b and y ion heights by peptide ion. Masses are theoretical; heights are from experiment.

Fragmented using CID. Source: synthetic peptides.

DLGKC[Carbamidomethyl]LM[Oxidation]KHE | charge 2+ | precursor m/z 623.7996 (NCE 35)
[566.286,100][y9^2]  [509.744,71][y8^2]  [550.273,46][b9^2]  [962.480,43][b8]
[285.119,40][y2]  [833.364,33][y6]  [834.385,21][b7]  [560.250,15][y4]
[574.265,14][b5]  [687.349,11][b6]  [1018.481,10][y8]  [481.233,9][y7^2]
[413.214,9][y3]  [673.334,9][y5]  [414.235,6][b4]  [286.140,6][b3]
[1099.539,3][b9]  [229.118,3][b2]  [961.459,3][y7]  [417.186,2][y6^2]
[344.178,1][b6^2]  [337.171,1][y5^2]

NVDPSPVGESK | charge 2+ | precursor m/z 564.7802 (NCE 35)
[915.442,100][y9]  [800.415,76][y8]  [214.119,27][b2]  [329.146,23][b3]
[513.230,21][b5]  [458.225,10][y9^2]  [616.330,7][y6]  [895.416,5][b9]
[507.759,4][y10^2]  [400.711,4][y8^2]  [709.352,4][b7]  [982.448,3][b10]
[420.209,3][y4]  [703.362,2][y7]  [234.145,2][y2]  [519.277,1][y5]
[426.198,1][b4]  [363.187,1][y3]  [260.142,1][y5^2]  [766.373,1][b8]
[1014.510,1][y10]  [610.283,1][b6]  [352.185,1][y7^2]  [308.669,1][y6^2]

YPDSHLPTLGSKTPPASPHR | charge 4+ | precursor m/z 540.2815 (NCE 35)
[531.275,100][b15^3]  [482.600,38][y14^3]  [512.759,33][b9^2]  [648.833,31][b12^2]
[713.325,15][b6]  [723.397,15][y14^2]  [381.206,14][y7^2]  [567.804,13][y11^2]
[496.263,13][y4]  [624.346,11][y12^2]  [600.241,9][b5]  [633.334,8][y18^3]
[409.231,8][y3]  [520.295,8][y15^3]  [466.574,8][b13^3]  [456.217,7][b8^2]
[432.891,7][b12^3]  [664.353,7][y6]  [357.166,7][b6^2]  [583.965,7][b17^3]
[699.357,6][b13^2]  [431.730,6][y8^2]  [665.685,5][y19^3]  [498.924,5][b14^3]
[594.992,4][y17^3]  [761.405,4][y7]  [416.567,4][y12^3]  [205.119,4][y3^2]
[450.249,4][y13^3]  [248.635,4][y4^2]  [662.002,4][b19^3]  [875.444,3][b17^2]
[332.680,3][y6^2]  [405.693,3][b7^2]  [312.178,3][y2]  [831.928,3][b16^2]
[175.119,2][y1]  [862.453,2][y8]  [796.409,2][b15^2]  [261.123,2][b2]
[376.150,1][b3]  [359.865,1][y10^3]  [810.378,1][b7]  [300.624,1][b5^2]
[330.854,1][y9^3]  [288.156,1][y8^3]  [747.883,1][b14^2]  [254.473,1][y7^3]
[779.939,1][y15^2]  [156.593,1][y2^2]  [222.122,1][y6^3]  [848.468,1][y16^2]
[911.426,1][b8]  [1024.510,1][b9]  [284.154,1][y5^2]  [616.316,1][b18^3]
[166.092,1][y4^3]  [923.970,1][b18^2]  [189.771,1][y5^3]  [949.498,1][y18^2]

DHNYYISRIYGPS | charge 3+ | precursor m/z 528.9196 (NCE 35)
[663.317,100][b10^2]  [691.828,36][b11^2]  [692.373,36][y6]  [581.786,19][b9^2]
[260.124,12][y3]  [693.263,12][b5]  [779.405,6][y7]  [423.187,5][y4]
[203.103,4][y2]  [446.748,3][y8^2]  [447.193,3][b7^2]  [403.677,3][b6^2]
[740.354,2][b12^2]  [347.135,2][b5^2]  [390.206,2][y7^2]  [253.093,1][b2]
[806.347,1][b6]  [367.136,1][b3]  [892.489,1][y8]  [735.362,1][y12^2]
[536.271,1][y5]  [893.379,1][b7]  [530.199,1][b4]  [525.244,1][b8^2]
[1162.564,1][b9]  [184.072,1][b3^2]  [528.280,1][y9^2]  [1055.552,1][y9]
[1049.480,1][b8]

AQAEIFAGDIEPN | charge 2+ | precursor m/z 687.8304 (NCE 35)
[1145.547,100][b11]  [862.394,63][y8]  [660.335,48][b6]  [715.326,43][y7]
[644.289,41][y6]  [731.372,36][b7]  [230.114,35][y2]  [513.267,33][b5]
[1016.505,33][b10]  [975.478,32][y9]  [788.394,19][b8]  [400.183,15][b4]
[587.267,14][y5]  [359.156,11][y3]  [903.421,8][b9]  [472.240,4][y4]
[1104.521,3][y10]  [271.140,2][b3]  [200.103,1][b2]  [1175.558,1][y11]
[1242.600,1][b12]  [1303.616,1][y12]

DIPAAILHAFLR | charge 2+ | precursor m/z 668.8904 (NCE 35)
[554.835,100][y10^2]  [611.377,10][y11^2]  [756.452,8][y6]  [643.367,8][y5]
[869.536,5][y7]  [1108.663,4][y10]  [506.309,4][y4]  [581.329,3][b6]
[940.573,3][y8]  [470.790,2][y8^2]  [468.245,2][b5]  [435.271,2][y3]
[831.472,2][b8]  [902.509,1][b9]  [1011.610,1][y9]  [694.413,1][b7]
[1162.662,1][b11]  [1049.578,1][b10]  [397.208,1][b4]  [326.171,1][b3]
[288.203,1][y2]  [229.118,1][b2]  [525.293,1][b10^2]  [378.729,1][y6^2]
[416.240,1][b8^2]